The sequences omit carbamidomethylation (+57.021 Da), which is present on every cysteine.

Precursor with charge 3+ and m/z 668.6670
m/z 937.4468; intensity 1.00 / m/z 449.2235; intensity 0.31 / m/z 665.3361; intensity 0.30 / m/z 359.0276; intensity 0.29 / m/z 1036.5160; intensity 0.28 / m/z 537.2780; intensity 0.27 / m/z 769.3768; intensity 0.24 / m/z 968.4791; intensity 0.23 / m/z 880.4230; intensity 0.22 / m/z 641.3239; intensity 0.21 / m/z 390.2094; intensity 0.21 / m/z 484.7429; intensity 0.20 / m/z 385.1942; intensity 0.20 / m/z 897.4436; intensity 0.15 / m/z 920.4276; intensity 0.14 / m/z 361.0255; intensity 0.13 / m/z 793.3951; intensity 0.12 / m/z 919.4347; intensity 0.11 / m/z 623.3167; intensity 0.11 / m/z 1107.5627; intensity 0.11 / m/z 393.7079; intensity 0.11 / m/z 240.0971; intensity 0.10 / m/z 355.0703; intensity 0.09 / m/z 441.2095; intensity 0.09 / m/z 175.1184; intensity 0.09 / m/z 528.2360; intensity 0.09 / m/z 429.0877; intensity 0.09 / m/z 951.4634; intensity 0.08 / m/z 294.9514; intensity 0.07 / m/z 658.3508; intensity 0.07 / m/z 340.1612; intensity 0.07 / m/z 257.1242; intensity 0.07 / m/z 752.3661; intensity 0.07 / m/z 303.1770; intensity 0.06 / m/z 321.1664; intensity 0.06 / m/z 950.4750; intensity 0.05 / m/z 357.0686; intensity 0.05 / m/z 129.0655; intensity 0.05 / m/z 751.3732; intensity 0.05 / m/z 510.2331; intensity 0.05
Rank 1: TPNQSLQQAVGSQQFSQR
Confidence: 98%
Next best: none in contention
Elemental formula: C83H134N28O30; Precursor error: -1.4 ppm; Bond coverage: 14 of 17; Taxon: Homo sapiens; Neutral mass: 2002.979 Da
Peak assignments: 937.4468 is y8 | 665.3361 is y5 | 1036.5160 is y9 | 537.2780 is y4 | 769.3768 is b7 | 968.4791 is b9 | 880.4230 is y7 | 641.3239 is b6 | 390.2094 is y3 | 897.4436 is b8 | 920.4276 is y8-17 | 793.3951 is y6 | 919.4347 is y8-18 | 623.3167 is b6-18 | 1107.5627 is y10 | 441.2095 is b4 | 175.1184 is y1 | 528.2360 is b5 | 340.1612 is int(PNQ) | 257.1242 is int(QQ) | 303.1770 is y2 | 950.4750 is b9-18 | 751.3732 is b7-18 | 510.2331 is b5-18

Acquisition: The sample material stems from Homo sapiens. The data were collected using HCD fragmentation.